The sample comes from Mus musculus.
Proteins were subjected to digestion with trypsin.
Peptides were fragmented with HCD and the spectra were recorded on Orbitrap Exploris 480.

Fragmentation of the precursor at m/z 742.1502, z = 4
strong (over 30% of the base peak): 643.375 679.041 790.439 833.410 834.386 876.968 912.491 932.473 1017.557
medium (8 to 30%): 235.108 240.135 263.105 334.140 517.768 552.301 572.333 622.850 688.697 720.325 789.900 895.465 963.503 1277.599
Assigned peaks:
643.38 → y6
790.44 → y7 +F
876.97 → y15++
912.49 → y16++ +A
1017.56 → y18++ +PI
263.11 → b2 +DF
334.14 → b3 +A
720.33 → b6 +EKE
833.41 → b7 +L
932.47 → b8 +V
963.50 → b17++
235.11 → a2
Peptide call: DFAEKELVPIAAQLDREHLFPTAQVK, probability 0.90
Calculated mass: 2964.5709 Da; Precursor mass error: +0.3 ppm; Matched intensity: 67%; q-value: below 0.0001; Observed mass: 2964.572 Da